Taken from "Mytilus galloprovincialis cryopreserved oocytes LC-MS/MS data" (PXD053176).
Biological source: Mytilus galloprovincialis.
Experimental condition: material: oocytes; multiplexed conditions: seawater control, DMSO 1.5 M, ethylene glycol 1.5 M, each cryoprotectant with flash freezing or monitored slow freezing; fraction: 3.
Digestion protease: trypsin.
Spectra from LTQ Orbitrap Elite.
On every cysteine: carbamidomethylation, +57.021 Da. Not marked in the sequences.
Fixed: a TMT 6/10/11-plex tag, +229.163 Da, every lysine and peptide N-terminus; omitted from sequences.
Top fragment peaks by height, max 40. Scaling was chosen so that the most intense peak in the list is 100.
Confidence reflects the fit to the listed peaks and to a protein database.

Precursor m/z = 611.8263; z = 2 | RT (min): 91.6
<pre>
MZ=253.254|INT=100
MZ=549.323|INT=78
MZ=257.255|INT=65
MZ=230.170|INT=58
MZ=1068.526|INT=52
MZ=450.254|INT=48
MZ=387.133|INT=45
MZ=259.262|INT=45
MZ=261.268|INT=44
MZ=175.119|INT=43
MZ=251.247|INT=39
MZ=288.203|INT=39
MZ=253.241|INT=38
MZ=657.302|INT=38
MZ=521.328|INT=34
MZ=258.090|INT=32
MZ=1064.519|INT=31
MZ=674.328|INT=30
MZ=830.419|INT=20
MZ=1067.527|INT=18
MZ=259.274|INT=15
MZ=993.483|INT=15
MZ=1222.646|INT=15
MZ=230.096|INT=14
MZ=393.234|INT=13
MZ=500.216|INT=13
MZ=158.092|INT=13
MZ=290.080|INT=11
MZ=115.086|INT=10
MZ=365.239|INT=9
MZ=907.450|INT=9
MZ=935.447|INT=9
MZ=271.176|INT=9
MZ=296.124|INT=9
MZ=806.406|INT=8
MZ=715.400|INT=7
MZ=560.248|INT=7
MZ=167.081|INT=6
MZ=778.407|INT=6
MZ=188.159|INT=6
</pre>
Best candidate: YGVPCELR, 99%
Calculated mass: 1221.6379 Da
Precursor error: +0.1 ppm
Share of listed intensity explained: 50%
Cleavages seen: 6 of 7
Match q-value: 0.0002
Protein's organism: Mytilus galloprovincialis
Stretches of unproven order: P4-C5
Fragment matches:
  175.119 y1
  288.203 y2
  674.328 y5
  830.419 y7
  393.234 b1
  450.254 b2
  549.323 b3
  806.406 b5
  935.447 b6
  158.092 y1-17
  271.176 y2-17
  560.248 y4-17
  657.302 y5-17
  365.239 a1
  521.328 a3
  778.407 a5
  907.450 a6
  1222.646 parent
  387.133 internal PCE
  500.216 internal PCEL
  230.170 whole tag